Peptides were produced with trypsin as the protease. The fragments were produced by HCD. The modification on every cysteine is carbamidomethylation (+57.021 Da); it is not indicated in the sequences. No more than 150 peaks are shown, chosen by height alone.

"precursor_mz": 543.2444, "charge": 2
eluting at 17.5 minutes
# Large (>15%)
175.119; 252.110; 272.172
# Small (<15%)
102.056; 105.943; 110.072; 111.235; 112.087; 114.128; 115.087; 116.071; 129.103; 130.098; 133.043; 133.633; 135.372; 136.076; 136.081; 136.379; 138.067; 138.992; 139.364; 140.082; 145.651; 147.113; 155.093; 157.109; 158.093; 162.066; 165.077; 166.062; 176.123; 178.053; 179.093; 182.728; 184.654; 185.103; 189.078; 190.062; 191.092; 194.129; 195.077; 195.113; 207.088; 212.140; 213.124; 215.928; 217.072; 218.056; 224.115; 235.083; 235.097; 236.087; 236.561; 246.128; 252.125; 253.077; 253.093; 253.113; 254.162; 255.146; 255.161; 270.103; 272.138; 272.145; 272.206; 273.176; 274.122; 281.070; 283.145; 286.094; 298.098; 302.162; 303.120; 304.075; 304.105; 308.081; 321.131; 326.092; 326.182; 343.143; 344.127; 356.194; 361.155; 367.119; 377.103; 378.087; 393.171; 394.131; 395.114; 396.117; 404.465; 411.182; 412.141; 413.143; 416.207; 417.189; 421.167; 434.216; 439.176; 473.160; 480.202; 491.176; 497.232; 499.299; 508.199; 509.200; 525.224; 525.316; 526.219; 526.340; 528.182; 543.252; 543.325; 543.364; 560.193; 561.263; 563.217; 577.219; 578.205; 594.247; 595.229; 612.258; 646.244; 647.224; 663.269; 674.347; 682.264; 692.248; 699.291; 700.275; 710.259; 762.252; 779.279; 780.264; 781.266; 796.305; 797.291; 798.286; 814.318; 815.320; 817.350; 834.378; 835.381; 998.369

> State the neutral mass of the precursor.
Result 1084.474 Da; calc: (m/z − 1.00728) × 2.

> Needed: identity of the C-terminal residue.
R, that is, arginine.

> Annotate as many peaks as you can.
272.172 -> y2; 252.110 -> b2; 175.119 -> y1; 235.083 -> b2-NH3; 412.141 -> b3; 255.146 -> y2-NH3; 395.114 -> b3-NH3; 834.378 -> y7; 273.176 -> y2+i; 110.072 -> imm. H; 246.128 -> internal CI-CO; 814.318 -> b7; 254.162 -> y2-H2O; 274.122 -> internal CI; 525.224 -> b4; 298.098 -> internal HC; 797.291 -> b7-NH3; 508.199 -> b4-NH3; 224.115 -> a2; 158.093 -> y1-NH3; 674.347 -> y6; 112.087 -> imm. R-NH3; 394.131 -> b3-H2O; 561.263 -> y5; 413.143 -> b3+i; 796.305 -> b7-H2O; 361.155 -> internal CIS; 157.109 -> y1-H2O; 594.247 -> b5-H2O; 133.043 -> imm. C(cam); 612.258 -> b5; 236.087 -> b2-NH3+i; 411.182 -> internal HCI; 595.229 -> b5-NH3; 497.232 -> a4; 682.264 -> b6-NH3; 835.381 -> y7+i; 817.350 -> y7-NH3; 509.200 -> b4-NH3+i; 396.117 -> b3-NH3+i; 176.123 -> y1+i; 815.320 -> b7+i; 270.103 -> internal HC-CO; 343.143 -> internal CIS-H2O; 699.291 -> b6

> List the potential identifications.
#1 NHCISSDPR (0.99)

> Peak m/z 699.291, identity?
The ion observed at m/z 699.291 is b6. It represents the first 6 residues (NHCISS), charge 1+.

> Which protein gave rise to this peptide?
Histone deacetylase 4 (HDAC4, P56524), residues 192 to 200.